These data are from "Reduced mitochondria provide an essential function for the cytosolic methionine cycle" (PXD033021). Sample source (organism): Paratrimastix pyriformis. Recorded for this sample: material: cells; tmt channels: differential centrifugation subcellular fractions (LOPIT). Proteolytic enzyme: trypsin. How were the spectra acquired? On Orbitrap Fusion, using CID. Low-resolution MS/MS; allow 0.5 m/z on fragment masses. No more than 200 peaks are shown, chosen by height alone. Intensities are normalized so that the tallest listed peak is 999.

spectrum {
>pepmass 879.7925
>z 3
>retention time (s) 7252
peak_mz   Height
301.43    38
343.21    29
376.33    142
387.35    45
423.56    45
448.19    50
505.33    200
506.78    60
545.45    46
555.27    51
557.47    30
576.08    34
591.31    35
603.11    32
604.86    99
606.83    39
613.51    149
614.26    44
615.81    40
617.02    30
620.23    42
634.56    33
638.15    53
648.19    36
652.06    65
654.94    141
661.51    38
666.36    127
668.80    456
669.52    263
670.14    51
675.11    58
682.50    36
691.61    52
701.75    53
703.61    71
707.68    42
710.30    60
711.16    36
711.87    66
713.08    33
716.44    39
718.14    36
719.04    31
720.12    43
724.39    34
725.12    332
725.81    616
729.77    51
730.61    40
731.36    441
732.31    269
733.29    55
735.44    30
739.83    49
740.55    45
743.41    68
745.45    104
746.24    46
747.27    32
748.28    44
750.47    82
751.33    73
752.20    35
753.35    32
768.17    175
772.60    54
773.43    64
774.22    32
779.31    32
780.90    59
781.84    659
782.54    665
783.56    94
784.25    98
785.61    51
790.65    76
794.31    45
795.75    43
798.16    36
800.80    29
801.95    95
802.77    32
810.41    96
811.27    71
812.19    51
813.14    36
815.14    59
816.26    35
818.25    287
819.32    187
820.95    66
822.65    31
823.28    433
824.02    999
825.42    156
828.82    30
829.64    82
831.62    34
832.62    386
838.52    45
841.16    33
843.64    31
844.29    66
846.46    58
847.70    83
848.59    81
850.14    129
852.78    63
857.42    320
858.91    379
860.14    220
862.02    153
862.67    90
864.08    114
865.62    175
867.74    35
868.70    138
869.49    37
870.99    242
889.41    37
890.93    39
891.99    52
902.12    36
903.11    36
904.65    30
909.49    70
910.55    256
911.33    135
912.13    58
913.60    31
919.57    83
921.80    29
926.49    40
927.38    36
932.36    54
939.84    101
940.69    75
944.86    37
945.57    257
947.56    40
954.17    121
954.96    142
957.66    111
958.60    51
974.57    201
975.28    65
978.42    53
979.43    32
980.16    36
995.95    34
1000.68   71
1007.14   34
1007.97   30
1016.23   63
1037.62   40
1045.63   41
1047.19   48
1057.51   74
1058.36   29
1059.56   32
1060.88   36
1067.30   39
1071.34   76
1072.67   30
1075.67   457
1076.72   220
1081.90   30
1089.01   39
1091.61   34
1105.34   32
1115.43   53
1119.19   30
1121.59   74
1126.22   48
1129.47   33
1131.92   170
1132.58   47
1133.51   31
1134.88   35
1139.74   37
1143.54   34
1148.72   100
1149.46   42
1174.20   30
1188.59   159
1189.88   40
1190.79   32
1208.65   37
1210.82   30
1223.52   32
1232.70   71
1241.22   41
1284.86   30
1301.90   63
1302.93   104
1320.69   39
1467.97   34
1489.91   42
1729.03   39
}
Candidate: [TMT6plex]-AFGFQC[Carbamidomethyl]MHQLITVGSPEEK[TMT6plex]
Chance of being right: 99%
Mods: a TMT 6/10/11-plex tag on the N-terminus, carbamidomethylation on C6 and a TMT 6/10/11-plex tag on K19 | Formula: C112[13C]8H187N27[15N]2O33S2 | Calculated mass: 2636.3497 Da | Precursor error: +2.3 ppm | Cleavages seen: 9 of 18 | Source protein: ubiquitinyl hydrolase 1 (PAPYR_8909, A0ABQ8UF92)
Matched peaks:
m/z 376.33: y1+
m/z 731.36: y4+
m/z 974.57: y7+
m/z 1075.67: y8+
m/z 1188.59: y9+
m/z 784.25: y12++
m/z 1208.65: b8+
m/z 604.86: b8++
m/z 668.80: b9++
m/z 725.81: b10++
m/z 781.84: b11++
m/z 832.62: b12++
m/z 910.55: b14++
m/z 954.17: b15++
m/z 1131.92: b18++
m/z 505.33: y2+ or b3+
m/z 732.31: y4+ 13C
m/z 1076.72: y8+ 13C